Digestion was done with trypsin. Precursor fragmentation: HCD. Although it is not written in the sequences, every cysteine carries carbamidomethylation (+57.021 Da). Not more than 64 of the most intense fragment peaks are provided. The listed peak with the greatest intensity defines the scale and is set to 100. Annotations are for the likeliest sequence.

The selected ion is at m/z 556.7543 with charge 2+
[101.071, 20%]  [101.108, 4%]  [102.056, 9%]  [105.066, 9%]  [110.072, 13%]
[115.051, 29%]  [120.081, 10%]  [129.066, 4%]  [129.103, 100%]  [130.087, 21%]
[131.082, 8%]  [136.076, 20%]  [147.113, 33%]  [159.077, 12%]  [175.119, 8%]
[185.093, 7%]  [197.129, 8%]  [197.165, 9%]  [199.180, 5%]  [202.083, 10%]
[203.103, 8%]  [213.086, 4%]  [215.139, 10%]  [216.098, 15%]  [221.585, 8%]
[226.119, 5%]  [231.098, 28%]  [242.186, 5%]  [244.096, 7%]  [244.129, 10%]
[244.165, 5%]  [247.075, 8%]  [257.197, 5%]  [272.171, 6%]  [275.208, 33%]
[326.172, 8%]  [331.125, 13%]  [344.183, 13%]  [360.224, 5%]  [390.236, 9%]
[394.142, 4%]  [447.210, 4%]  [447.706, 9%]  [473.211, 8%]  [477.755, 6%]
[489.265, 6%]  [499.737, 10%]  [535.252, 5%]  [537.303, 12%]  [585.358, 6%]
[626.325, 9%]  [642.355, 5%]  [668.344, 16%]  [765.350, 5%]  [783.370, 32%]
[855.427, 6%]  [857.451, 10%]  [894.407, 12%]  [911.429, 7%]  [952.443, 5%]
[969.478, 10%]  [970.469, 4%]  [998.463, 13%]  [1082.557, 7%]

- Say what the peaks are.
  147.113 (y_1), 275.208 (y_2), 390.236 (y_3), 537.303 (y_4), 668.344 (y_5), 783.370 (y_6), 911.429 (y_7), 998.463 (y_8), 499.737 (y_8 2+), 115.051 (b_1), 202.083 (b_2), 129.103 (y_1-H2O), 130.087 (y_1-NH3), 257.197 (y_2-H2O), 894.407 (y_7-NH3), 447.210 (y_7-H2O 2+), 447.706 (y_7-NH3 2+), 331.125 (internal SQD), 394.142 (internal DMF), 101.071 (imm Q), 101.108 (imm K), 120.081 (imm F)

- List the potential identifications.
  1. (+43.01)-ASQDMFDKK (prob. 0.99)

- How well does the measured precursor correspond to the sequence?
  The calculated m/z equals 556.7557; accordingly, the error equals -2.5 ppm.